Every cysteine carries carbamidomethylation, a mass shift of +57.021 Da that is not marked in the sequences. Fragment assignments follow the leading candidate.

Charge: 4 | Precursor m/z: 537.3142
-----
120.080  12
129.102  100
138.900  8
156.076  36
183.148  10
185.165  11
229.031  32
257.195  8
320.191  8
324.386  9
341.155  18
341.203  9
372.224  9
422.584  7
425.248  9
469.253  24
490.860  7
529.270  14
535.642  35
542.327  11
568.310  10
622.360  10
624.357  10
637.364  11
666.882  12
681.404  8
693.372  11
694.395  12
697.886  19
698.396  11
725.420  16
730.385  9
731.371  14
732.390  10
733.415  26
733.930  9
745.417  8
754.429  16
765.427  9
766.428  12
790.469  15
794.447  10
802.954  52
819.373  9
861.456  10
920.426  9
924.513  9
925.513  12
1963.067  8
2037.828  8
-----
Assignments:
156.076: y1 +H
341.155: y3 +GQ
469.253: y4 +K
568.310: y5 +V
681.404: y6 +L
341.203: y6^2
422.584: y11^3
697.886: y12^2 +E
754.429: y13^2 +L
802.954: y14^2 +P
535.642: y14^3
257.195: b2 +KK
129.102: b2^2
372.224: b3 +N(+0.98)
542.327: b5 +GI
320.191: b6^2 +P
733.415: b13^2
624.357: y11-H2O^2
745.417: y13-H2O^2
794.447: y14-NH3^2
622.360: b6-NH3
Rank 1: KKN(+0.98)GIPLELRTVDLVKGQH
Estimated confidence: 98%
Theoretical neutral mass: 2145.2270 Da | Precursor error: +0.3 ppm | Explained intensity: 57% | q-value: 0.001 | Observed mass: 2145.228 Da | Residues whose order the peaks leave open: G4-I5, L9-D13, G17-Q18

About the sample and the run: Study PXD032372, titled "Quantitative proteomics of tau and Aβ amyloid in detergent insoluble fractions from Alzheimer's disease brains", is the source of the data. The material is from Homo sapiens. The sample: material: frontal cortex; clinical group: Alzheimer's disease. The enzyme used for digestion was Lys-N. Instrument = Orbitrap Eclipse; fragmentation = HCD.